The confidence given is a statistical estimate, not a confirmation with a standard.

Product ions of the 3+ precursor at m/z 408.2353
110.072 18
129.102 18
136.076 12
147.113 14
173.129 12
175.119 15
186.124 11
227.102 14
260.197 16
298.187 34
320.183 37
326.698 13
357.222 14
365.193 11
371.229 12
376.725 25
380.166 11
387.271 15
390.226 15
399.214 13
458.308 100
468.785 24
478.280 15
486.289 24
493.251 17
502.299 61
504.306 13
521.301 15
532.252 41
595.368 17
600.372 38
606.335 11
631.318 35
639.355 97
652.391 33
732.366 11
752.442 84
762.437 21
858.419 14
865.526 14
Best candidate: NTAALLHNQLK
Estimated probability: 0.99
Modifications: none | Formula: C53H91N17O16 | Matched intensity: 48% | Backbone bonds with an ion: 8 of 10 | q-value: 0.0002 | Source protein: RNA helicase (PPAR00522_LOCUS22734, A0A7S0YU80) | Observed mass: 1221.684 Da
Annotation: 110.072 = immonium H, 129.102 = y1-18, 147.113 = y1, 260.197 = y2, 320.183 = y5^2, 365.193 = internal LHN, 371.229 = y3-17, 376.725 = y6^2, 380.166 = internal HNQ, 468.785 = y8^2, 478.280 = internal LLHN, 493.251 = internal LHNQ, 502.299 = y4, 504.306 = y9^2, 639.355 = y5, 752.442 = y6, 865.526 = y7

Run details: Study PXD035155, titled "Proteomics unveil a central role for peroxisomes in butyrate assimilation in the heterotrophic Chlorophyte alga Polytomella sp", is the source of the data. The sample under study is from Polytomella sp. SAG 198.80. Experimental condition: strain: SAG 198.80; material: cells; medium: HAP medium with acetate (1 gC/L); time: exponential growth phase. Digested with trypsin. MS instrument: Q Exactive HF.